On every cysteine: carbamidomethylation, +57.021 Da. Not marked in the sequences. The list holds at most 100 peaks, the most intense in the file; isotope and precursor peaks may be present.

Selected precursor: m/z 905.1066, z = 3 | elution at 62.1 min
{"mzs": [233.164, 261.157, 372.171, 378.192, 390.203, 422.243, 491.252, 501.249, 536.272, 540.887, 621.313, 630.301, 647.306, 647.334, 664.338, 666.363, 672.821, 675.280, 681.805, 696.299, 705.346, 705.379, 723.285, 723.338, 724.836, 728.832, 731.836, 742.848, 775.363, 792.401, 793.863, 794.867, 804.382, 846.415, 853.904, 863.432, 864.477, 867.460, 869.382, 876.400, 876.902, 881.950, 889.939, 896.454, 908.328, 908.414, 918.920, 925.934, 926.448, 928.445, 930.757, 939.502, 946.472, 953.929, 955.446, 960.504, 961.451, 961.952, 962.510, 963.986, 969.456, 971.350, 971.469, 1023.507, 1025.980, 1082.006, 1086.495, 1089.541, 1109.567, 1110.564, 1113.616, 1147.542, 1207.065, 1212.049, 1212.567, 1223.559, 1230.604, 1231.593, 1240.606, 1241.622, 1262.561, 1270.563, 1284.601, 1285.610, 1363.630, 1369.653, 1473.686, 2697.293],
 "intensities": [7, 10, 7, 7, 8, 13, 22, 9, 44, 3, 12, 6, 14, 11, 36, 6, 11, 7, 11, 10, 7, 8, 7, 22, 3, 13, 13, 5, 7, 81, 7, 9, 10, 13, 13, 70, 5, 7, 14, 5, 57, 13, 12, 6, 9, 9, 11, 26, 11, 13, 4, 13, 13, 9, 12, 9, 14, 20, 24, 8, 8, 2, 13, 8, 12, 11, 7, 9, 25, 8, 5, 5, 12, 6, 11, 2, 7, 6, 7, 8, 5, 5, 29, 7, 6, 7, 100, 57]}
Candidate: FIETPKQDEAANEMFVAQQNFQK [0.99]
Mods: none
Formula: C120H181N31O39S
Calculated monoisotopic mass: 2712.2854 Da
Precursor error: +4.6 ppm
Cleavages seen: 13 of 22
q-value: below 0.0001
Organism: Flavobacterium johnsoniae
Residues whose order the peaks leave open: F1-I2, P5-A11, F21-K23
Marked peaks:
1473.686: b13
792.401: y6
863.432: y7
536.272: y4
664.338: y5
925.934: b16++
1109.567: y9
962.510: y8
491.252: b4
961.952: b17++ 13C
961.451: b17++
869.382: y15-NH3++
647.306: y5-NH3
846.415: y7-NH3
422.243: y3
728.832: b13-NH3++
672.821: b12++
1212.567: b11-H2O
804.382: y14-H2O++
261.157: b2
1110.564: y9 13C
390.203: b3
775.363: y6-NH3
1369.653: y11
233.164: a2
1240.606: y10
793.863: b14-H2O++
1230.604: b11
876.400: b15++

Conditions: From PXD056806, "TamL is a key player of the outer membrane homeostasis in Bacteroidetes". The sample was obtained from Flavobacterium johnsoniae. Conditions of this sample: medium: CYE medium. Protease used: trypsin. Which instrument? timsTOF Pro.